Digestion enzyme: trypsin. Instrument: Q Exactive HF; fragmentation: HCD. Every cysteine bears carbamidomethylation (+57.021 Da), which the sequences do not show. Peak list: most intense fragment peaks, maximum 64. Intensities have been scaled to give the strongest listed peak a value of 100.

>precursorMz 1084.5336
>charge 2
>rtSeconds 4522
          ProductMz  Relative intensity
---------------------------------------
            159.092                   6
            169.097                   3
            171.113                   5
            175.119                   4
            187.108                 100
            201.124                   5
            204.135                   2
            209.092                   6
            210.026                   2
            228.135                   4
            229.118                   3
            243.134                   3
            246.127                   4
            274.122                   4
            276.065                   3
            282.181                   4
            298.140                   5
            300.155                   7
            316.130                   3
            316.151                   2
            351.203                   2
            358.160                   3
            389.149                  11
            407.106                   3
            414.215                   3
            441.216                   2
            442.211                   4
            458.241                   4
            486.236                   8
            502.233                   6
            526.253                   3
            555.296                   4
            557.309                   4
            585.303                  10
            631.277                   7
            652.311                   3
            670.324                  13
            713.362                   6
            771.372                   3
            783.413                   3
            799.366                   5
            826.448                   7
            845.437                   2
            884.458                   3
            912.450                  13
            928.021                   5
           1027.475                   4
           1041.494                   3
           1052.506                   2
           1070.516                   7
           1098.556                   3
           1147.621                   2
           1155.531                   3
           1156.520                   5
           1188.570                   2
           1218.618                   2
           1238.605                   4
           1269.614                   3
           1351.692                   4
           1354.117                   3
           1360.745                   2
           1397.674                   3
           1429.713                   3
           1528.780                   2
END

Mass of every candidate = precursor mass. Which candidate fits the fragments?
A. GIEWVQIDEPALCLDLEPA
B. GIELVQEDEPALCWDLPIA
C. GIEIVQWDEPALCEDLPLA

Answer: A

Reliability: 99%
Assignments: 159.09 imm. W | 169.10 y2-H2O | 171.11 b2 | 187.11 y2 | 201.12 int(ID-CO) | 228.14 int(VQ) | 229.12 int(ID) | 243.13 int(IE) | 246.13 int(LC-CO) | 274.12 int(LC) | 282.18 int(PAL) | 298.14 y3-H2O | 300.16 b3 | 316.13 int(EW) | 316.15 y3 | 358.16 int(IDE) | 389.15 int(CLD) | 414.22 int(WVQ) | 442.21 int(PALC) | 458.24 a4 | 486.24 b4 | 502.23 int(LCLD) | 526.25 y5-H2O | 555.30 int(PALCL) | 557.31 a5 | 585.30 b5 | 670.32 int(PALCLD) | 713.36 b6 | 799.37 y7-H2O | 826.45 b7 | 912.45 y8-H2O | 1052.51 b9-H2O | 1070.52 b9 | 1098.56 y10 | 1238.61 b11 | 1351.69 b12